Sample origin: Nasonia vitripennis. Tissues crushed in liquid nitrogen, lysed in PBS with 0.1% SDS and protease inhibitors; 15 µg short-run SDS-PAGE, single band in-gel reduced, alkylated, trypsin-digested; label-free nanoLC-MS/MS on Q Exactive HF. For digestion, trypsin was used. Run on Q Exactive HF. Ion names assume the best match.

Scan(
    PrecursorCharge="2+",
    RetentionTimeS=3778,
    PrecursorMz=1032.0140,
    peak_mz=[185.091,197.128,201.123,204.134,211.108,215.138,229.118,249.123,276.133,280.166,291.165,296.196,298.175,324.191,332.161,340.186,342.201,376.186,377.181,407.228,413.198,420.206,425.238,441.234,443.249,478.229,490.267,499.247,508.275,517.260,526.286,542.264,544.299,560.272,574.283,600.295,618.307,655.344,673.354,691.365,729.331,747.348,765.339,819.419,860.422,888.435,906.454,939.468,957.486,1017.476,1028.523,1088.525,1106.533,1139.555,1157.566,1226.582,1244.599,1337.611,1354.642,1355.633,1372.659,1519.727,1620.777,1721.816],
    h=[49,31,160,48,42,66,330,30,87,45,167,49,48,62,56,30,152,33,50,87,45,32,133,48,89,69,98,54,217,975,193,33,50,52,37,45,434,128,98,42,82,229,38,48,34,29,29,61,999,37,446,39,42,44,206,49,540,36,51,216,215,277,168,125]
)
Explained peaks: 204.134 y2, 291.165 y3, 420.206 y4, 517.260 y5, 618.307 y6, 747.348 y7, 957.486 y9, 1028.523 y10, 1157.566 y11, 1244.599 y12, 1372.659 y13, 1519.727 y14, 1620.777 y15, 1721.816 y16, 229.118 b2, 342.201 b3, 443.249 b4, 544.299 b5, 691.365 b6, 819.419 b7, 906.454 b8, 1106.533 b10, 499.247 y5-H2O, 600.295 y6-H2O, 939.468 y9-H2O, 1139.555 y11-H2O, 1226.582 y12-H2O, 1354.642 y13-H2O, 1355.633 y13-NH3, 211.108 b2-H2O, 324.191 b3-H2O, 425.238 b4-H2O, 526.286 b5-H2O, 673.354 b6-H2O, 888.435 b8-H2O, 1088.525 b10-H2O, 201.123 a2, 197.128 IT-H2O internal, 215.138 IT internal, 249.123 TF internal, 276.133 FQ internal, 340.186 PIE internal, 377.181 TFQ internal, 441.234 PIET internal, 478.229 TTFQ internal
Candidate peptides:
#1 EVITTFQSEAPIETPESGK	very strong, 99%
Modified residues: none
Chemical formula: C90H143N21O34
Calculated monoisotopic mass: 2062.0106 Da
Precursor mass error: +1.4 ppm
Explained intensity: 86%
Backbone bonds with an ion: 15 of 18
Measured neutral mass: 2062.013 Da